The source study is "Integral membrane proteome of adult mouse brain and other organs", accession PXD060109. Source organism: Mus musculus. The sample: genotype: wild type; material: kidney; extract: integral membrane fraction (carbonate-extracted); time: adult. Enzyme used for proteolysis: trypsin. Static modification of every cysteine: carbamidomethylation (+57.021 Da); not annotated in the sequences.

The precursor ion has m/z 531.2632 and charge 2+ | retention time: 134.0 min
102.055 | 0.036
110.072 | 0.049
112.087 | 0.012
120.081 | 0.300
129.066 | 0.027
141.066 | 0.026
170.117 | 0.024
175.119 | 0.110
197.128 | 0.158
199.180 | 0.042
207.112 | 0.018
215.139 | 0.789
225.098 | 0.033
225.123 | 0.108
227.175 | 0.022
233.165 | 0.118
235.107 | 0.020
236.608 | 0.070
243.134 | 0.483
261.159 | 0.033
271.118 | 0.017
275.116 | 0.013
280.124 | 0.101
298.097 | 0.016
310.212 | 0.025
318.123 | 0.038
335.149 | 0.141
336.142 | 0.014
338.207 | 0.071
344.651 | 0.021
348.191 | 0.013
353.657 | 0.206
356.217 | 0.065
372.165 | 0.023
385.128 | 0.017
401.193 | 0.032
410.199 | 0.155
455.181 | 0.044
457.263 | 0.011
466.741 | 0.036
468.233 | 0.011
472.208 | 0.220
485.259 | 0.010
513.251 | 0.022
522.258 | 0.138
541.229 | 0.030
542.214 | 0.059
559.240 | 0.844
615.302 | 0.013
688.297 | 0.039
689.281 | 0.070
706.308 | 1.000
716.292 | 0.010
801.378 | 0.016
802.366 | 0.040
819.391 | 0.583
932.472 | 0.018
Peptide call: ELLFSHCR
Confidence in the match: 99%
Formula: C46H72N14O13S
Share of listed intensity explained: 93%
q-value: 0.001
From protein: UDP-glucuronosyltransferase 1A7 (Ugt1a7, Q6ZQM8)
Organism: Mus musculus
Neutral mass: 1060.512 Da
Specificity: one end was not made by the enzyme
Residues the ladder does not order: none
Fragment assignments: 175.12 -> y1, 335.15 -> y2, 472.21 -> y3, 559.24 -> y4, 280.12 -> y4++, 706.31 -> y5, 353.66 -> y5++, 819.39 -> y6, 410.20 -> y6++, 932.47 -> y7, 466.74 -> y7++, 243.13 -> b2, 356.22 -> b3, 318.12 -> y2-NH3, 455.18 -> y3-NH3, 541.23 -> y4-H2O, 542.21 -> y4-NH3, 271.12 -> y4-H2O++, 688.30 -> y5-H2O, 689.28 -> y5-NH3, 344.65 -> y5-H2O++, 801.38 -> y6-H2O, 802.37 -> y6-NH3, 401.19 -> y6-H2O++, 225.12 -> b2-H2O, 338.21 -> b3-H2O, 102.06 -> a1, 215.14 -> a2, 522.26 -> parent-H2O++, 199.18 -> internal LL-CO, 207.11 -> internal FS-CO, 225.10 -> internal SH, 227.18 -> internal LL, 233.17 -> internal LF-CO, 235.11 -> internal FS, 261.16 -> internal LF, 298.10 -> internal HC, 348.19 -> internal LFS, 372.17 -> internal FSH, 385.13 -> internal SHC, 110.07 -> imm H, 112.09 -> imm R-NH3, 120.08 -> imm F